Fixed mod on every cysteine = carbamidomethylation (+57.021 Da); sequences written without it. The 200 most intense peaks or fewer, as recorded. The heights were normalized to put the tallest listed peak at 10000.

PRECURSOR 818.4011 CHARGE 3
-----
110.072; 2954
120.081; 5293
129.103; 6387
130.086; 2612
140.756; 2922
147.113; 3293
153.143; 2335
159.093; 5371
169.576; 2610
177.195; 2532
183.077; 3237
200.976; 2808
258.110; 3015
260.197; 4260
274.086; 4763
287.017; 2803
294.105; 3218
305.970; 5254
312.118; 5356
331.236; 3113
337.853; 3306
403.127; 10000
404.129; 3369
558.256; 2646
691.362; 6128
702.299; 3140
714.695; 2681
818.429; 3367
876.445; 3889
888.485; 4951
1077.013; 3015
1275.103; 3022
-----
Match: [+42.0106]-ACELWEQILQDHPTDMLALK - weak
Neutral mass: 2452.181 Da
Annotated peaks: imm(H) (110.07), y1-H2O (129.10), y1-NH3 (130.09), y1 (147.11), imm(W) (159.09), internal-EQ (258.11), y2 (260.20), b2 (274.09), y3 (331.24), b3 (403.13), b3 13C (404.13), internal-ELWE (558.26), y12²⁺ (691.36), b5 (702.30), y15²⁺ (876.45), y8 (888.49)

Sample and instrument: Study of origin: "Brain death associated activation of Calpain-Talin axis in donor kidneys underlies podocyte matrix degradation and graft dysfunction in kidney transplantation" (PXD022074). The analysed material came from Homo sapiens. Recorded for this sample: run type: fraction series; material: kidney cortex biopsy, pooled; fraction: gel slice 14. Proteolysis: trypsin. The instrument used was Q Exactive HF.